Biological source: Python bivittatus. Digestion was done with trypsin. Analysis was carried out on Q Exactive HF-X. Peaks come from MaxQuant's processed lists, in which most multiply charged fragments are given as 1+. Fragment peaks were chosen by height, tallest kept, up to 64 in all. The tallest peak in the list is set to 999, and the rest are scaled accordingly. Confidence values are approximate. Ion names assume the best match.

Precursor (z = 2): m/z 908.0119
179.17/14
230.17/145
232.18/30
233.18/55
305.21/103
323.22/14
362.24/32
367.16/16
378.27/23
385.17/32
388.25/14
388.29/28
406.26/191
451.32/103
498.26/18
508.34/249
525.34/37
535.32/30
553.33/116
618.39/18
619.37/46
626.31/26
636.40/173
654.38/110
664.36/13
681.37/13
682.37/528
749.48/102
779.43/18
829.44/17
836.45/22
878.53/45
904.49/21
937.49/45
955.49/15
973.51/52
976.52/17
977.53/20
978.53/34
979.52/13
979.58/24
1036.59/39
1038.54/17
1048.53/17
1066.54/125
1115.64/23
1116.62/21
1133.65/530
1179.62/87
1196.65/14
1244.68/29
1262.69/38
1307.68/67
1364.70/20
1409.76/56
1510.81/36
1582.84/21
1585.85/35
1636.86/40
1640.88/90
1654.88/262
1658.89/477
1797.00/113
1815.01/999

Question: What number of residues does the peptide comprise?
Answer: Its length is 11 residues.

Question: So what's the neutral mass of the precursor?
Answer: The expression (m/z − 1.00728) × 2 evaluates to 1814.009 Da.

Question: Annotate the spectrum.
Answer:
y1+: 451.32
y2+: 508.34
y3+: 636.40
y4+: 749.48
y5+: 878.53
y6+: 979.58
y7+: 1036.59
y8+: 1133.65
y9+: 1262.69
y10+: 1409.76
b1+: 406.26
b2+: 553.33
b3+: 682.37
b4+: 779.43
b5+: 836.45
b6+: 937.49
b7+: 1066.54
b8+: 1179.62
b9+: 1307.68
b10+: 1364.70
y3-H2O+: 618.39
y3-NH3+: 619.37
y8-H2O+: 1115.64
y8-NH3+: 1116.62
y9-H2O+: 1244.68
b2-H2O+: 535.32
b3-H2O+: 664.36
b7-H2O+: 1048.53
a1+: 378.27
a2+: 525.34
a3+: 654.38
a7+: 1038.54
parent+: 1815.01
EPGT internal: 385.17
PGTEI internal: 498.26
PGTEIQ internal: 626.31
whole tag: 305.21

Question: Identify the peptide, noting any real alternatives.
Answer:
- [TMTpro]-TFEPGTEIQGK[TMTpro] (very high)

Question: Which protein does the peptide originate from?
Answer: Junctional protein associated with coronary artery disease isoform X1 (JCAD, A0A9F5IUJ3), residues 549 to 559.

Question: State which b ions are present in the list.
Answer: b1, b2, b3, b4, b5, b6, b7, b8, b9 and b10.

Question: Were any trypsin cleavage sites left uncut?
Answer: No.

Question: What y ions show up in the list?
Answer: y1, y2, y3, y4, y5, y6, y7, y8, y9 and y10.